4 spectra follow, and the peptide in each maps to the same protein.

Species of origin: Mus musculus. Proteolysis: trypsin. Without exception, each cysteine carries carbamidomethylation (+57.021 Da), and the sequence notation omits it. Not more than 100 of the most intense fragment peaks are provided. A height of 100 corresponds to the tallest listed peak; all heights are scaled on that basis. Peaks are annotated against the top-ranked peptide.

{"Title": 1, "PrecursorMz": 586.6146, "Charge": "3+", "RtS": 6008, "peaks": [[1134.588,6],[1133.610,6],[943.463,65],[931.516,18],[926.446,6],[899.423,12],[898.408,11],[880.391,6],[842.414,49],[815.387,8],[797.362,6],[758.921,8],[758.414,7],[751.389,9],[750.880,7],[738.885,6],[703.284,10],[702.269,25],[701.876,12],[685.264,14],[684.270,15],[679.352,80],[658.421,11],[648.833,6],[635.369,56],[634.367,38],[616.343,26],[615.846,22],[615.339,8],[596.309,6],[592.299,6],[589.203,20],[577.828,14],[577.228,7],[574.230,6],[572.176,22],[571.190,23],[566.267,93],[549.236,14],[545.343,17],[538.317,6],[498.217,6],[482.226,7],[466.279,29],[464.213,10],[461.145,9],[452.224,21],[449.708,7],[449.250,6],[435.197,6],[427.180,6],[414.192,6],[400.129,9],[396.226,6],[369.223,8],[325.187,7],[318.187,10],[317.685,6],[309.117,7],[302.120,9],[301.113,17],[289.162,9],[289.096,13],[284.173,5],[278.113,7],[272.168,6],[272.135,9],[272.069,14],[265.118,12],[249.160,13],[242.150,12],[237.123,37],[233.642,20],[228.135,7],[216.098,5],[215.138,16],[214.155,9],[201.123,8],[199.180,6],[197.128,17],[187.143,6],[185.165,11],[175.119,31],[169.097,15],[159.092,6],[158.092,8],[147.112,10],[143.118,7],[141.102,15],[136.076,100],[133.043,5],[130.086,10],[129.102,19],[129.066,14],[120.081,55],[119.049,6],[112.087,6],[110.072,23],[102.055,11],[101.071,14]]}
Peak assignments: 175.12 [y1 +R] | 289.16 [y2 +N] | 452.22 [y3 +Y] | 566.27 [y4 +N] | 679.35 [y5 +I] | 842.41 [y6 +Y] | 943.46 [y7 +T] | 289.10 [b2 +QC] | 589.20 [b5 +QGD] | 158.09 [y1-NH3] | 272.14 [y2-NH3] | 435.20 [y3-NH3] | 549.24 [y4-NH3] | 272.07 [b2-NH3] | 400.13 [b3-NH3] | 571.19 [b5-H2O] | 572.18 [b5-NH3] | 684.27 [b6-H2O] | 685.26 [b6-NH3] | 797.36 [b7-H2O] | 898.41 [b8-H2O] | 101.07 [a1] | 187.14 [internal IT-CO] | 197.13 [internal IT-H2O] | 215.14 [internal IT] | 228.14 [internal IN] | 237.12 [internal TY-CO] | 265.12 [internal TY] | 278.11 [internal NY] | 301.11 [internal QGD] | 461.15 [internal CQGD] | 112.09 [imm(R-NH3)] | 133.04 [imm(C(cam))] | 136.08 [imm(Y)]
Candidates:
- QCQGDLITYINYNR [0.99]
Probable second peptide in the scan: AGLTLAPPEGTLPAPPPR (3+), giving 129.07 [b2] | 242.15 [b3] | 369.22 [y3] | 466.28 [y4] | 634.37 [y6]

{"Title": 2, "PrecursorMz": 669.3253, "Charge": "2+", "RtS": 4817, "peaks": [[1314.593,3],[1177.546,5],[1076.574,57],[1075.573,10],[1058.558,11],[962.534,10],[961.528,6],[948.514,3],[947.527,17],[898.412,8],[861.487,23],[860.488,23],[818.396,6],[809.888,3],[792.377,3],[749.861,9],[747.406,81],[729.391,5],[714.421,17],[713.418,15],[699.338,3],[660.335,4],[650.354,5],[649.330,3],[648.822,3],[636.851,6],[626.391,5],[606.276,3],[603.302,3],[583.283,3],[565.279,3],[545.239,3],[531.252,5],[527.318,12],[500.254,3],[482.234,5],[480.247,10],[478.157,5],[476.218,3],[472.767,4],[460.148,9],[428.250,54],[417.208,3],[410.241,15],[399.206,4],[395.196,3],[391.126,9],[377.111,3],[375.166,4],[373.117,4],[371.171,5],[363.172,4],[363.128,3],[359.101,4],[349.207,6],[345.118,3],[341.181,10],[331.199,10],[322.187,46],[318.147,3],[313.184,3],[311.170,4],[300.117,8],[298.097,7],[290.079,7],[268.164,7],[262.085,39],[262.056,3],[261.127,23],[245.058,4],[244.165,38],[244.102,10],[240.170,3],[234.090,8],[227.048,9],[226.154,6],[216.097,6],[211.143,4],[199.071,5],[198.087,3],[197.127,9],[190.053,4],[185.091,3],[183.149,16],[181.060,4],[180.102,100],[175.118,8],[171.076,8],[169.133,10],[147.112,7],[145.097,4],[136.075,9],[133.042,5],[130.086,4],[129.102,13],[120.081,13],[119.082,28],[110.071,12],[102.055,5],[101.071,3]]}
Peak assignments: 147.11 [y1 +K] | 349.21 [y3 +TT] | 480.25 [y4 +M] | 650.35 [y6 +GI] | 747.41 [y7 +P] | 860.49 [y8 +L] | 947.53 [y9 +S] | 262.09 [b2 +TC] | 391.13 [b3 +E] | 478.16 [b4 +S] | 129.10 [y1-H2O] | 130.09 [y1-NH3] | 331.20 [y3-H2O] | 729.39 [y7-H2O] | 1058.56 [y10-H2O] | 373.12 [b3-H2O] | 460.15 [b4-H2O] | 234.09 [a2] | 268.16 [internal LPG] | 359.10 [internal CES-H2O] | 377.11 [internal CES] | 399.21 [internal PGIM] | 500.25 [internal PGIMT] | 102.06 [imm(E)] | 133.04 [imm(C(cam))] | 861.49 [y8 M+1]
Candidates:
- TCESLPGIMTTK [0.99]
Probable second peptide in the scan: IM(+15.99)NTFSVVPSPK (2+), giving 244.17 [y2] | 261.13 [b2] | 375.17 [b3] | 428.25 [y4] | 476.22 [b4] | 527.32 [y5] | 713.42 [y7] | 961.53 [y9] | 1075.57 [y10]

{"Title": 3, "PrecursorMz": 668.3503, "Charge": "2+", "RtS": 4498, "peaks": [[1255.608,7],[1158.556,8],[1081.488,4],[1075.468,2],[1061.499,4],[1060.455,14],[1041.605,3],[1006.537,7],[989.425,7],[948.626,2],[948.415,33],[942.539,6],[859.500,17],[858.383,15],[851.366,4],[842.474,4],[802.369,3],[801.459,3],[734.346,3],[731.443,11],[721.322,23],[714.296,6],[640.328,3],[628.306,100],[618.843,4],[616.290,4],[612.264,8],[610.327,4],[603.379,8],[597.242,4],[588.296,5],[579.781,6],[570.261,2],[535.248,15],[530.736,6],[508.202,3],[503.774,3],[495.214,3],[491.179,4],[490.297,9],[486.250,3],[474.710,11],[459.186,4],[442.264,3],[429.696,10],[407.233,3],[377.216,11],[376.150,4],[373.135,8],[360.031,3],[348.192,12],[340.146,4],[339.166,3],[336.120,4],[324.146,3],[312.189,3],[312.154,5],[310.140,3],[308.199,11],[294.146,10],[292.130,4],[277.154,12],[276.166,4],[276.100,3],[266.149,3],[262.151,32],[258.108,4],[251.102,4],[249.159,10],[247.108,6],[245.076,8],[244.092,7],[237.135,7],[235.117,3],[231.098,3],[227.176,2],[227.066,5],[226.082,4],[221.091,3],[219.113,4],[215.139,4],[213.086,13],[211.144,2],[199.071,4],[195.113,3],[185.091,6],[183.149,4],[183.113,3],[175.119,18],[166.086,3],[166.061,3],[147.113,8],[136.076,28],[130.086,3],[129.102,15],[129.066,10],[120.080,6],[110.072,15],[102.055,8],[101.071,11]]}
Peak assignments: 175.12 [y1 +R] | 276.17 [y2 +T] | 377.22 [y3 +T] | 490.30 [y4 +L] | 603.38 [y5 +L] | 731.44 [y6 +Q] | 859.50 [y7 +Q] | 1006.54 [y8 +M(+15.99)] | 503.77 [y8++] | 231.10 [b2 +ET] | 842.47 [y7-NH3] | 942.54 [y8-CH4SO] | 1041.61 [y9-CH4SO] | 213.09 [b2-H2O] | 312.15 [b3-H2O] | 459.19 [b4-H2O] | 102.06 [a1] | 101.07 [imm(Q)]
Candidates:
- ETVM(+15.99)QQLLTTR [0.99]
Probable second peptide in the scan: IYAMHWGTDSR (2+), giving 262.15 [y2] | 277.15 [b2] | 348.19 [b3] | 535.25 [y5] | 616.29 [b5] | 802.37 [b6] | 858.38 [y7] | 989.43 [y8] | 1075.47 [b9]

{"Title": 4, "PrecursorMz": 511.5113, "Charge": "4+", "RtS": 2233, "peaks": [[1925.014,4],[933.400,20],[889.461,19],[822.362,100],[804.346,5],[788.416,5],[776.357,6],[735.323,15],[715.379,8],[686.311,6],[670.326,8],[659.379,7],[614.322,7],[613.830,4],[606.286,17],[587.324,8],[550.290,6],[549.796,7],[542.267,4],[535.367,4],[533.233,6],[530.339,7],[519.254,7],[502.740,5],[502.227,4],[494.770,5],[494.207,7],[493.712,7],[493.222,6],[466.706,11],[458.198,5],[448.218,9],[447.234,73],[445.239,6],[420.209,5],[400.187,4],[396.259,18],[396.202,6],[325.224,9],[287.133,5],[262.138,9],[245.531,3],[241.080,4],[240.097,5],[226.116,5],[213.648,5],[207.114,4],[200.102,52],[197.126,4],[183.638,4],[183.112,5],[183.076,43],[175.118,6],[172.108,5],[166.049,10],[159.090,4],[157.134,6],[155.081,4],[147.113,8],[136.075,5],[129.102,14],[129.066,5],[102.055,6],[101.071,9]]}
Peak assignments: 147.11 [y1 +K] | 530.34 [y4 +NLR] | 659.38 [y5 +E] | 788.42 [y6 +E] | 889.46 [y7 +T] | 445.24 [y7++] | 494.77 [y8++ +V] | 542.27 [b4] | 670.33 [b5 +Q] | 400.19 [b6++ +E] | 129.10 [y1-H2O] | 549.80 [y9-H2O++] | 550.29 [y9-NH3++] | 613.83 [y10-H2O++] | 614.32 [y10-NH3++] | 396.20 [b3-H2O] | 102.06 [a1] | 101.07 [imm(Q)]
Candidates:
- ERQQQEQQVTEENLRK [0.98]

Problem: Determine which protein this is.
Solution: Plasmalemma vesicle-associated protein (Plvap, Q91VC4).

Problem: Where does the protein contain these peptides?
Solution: ETVMQQLLTTR (95-105), QCQGDLITYINYNR (117-130), ERQQQEQQVTEENLRK (204-219), TCESLPGIMTTK (268-279).

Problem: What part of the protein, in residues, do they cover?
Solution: The protein has 438 residues and they cover 53 of them (12%).